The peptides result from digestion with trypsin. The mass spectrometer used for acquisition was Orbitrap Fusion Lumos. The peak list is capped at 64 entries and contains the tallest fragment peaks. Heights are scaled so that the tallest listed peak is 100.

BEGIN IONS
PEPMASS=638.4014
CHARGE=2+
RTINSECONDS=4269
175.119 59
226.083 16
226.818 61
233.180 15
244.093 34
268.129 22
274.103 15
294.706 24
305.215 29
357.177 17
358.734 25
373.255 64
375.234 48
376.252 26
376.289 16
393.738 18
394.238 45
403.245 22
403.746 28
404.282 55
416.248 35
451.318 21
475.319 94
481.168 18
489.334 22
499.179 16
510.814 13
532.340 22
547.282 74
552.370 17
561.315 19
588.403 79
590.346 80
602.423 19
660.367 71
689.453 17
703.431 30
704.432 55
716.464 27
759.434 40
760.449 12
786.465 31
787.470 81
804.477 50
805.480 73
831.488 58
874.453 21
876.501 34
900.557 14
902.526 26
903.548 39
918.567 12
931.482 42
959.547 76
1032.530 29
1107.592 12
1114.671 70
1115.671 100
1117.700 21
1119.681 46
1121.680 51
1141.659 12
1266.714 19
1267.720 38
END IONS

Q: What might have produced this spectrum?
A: [+304.2071]-AILSVDVVR
Chance of being right: 0.98
Other candidates: none

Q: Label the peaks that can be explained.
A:
787.470,y7+
373.255,y3+
175.119,y1+
394.238,y7++
903.548,b6+
305.215,cleaved tag
376.252,b1+
489.334,b2+
602.423,b3+
689.453,b4+
900.557,y8+